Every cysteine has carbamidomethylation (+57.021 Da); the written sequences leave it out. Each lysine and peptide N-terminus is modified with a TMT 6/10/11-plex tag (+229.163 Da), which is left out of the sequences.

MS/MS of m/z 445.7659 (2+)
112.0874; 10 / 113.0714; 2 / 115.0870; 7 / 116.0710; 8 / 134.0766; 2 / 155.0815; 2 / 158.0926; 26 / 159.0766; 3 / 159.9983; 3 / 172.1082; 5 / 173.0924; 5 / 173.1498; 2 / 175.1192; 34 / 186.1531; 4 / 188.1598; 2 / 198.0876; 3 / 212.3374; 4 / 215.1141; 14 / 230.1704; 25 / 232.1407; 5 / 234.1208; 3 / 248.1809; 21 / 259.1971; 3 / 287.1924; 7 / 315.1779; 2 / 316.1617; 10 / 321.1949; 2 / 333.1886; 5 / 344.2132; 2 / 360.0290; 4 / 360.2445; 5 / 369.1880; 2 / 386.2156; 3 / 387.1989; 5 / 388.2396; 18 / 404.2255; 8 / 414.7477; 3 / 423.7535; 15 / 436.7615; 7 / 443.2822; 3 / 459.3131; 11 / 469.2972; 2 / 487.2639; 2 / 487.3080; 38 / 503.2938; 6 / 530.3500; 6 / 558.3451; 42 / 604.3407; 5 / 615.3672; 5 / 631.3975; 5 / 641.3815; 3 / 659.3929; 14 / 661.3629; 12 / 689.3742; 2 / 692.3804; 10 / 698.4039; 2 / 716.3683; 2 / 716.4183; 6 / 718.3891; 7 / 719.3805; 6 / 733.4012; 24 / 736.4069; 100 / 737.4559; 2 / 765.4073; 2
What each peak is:
175.1192,y(1) +R
232.1407,y(2) +G
333.1886,y(3) +T
404.2255,y(4) +A
503.2938,y(5) +V
604.3407,y(6) +T
287.1924,b(1) +G
388.2396,b(2) +T
487.3080,b(3) +V
558.3451,b(4) +A
659.3929,b(5) +T
716.4183,b(6) +G
158.0926,y(1)-NH3
215.1141,y(2)-NH3
315.1779,y(3)-H2O
316.1617,y(3)-NH3
386.2156,y(4)-H2O
387.1989,y(4)-NH3
469.2972,b(3)-H2O
641.3815,b(5)-H2O
698.4039,b(6)-H2O
259.1971,a(1)
360.2445,a(2)
459.3131,a(3)
530.3500,a(4)
631.3975,a(5)
436.7615,p-H2O++
155.0815,int AT-H2O
159.0766,int TG
173.0924,int AT
112.0874,imm. R-NH3
230.1704,whole tag
Leading candidate: GTVATGR, probability 99%
Modified residues: only the fixed ones | Calculated mass: 889.5184 Da | Source protein: Elongation factor Tu (tuf, P33171) | Order not shown by the fragments: none

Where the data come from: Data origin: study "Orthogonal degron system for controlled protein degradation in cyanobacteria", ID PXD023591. Sample organism: Synechococcus elongatus PCC 7942 = FACHB-805. Recorded for this sample: strain: PCC 7942; method: TMT labelling, nanoLC-MS/MS Q Exactive HF-X, HCD DDA; mixed conditions: uninduced, 2 h induced, 4 h induced degron system (3 replicates each). The protease here was trypsin.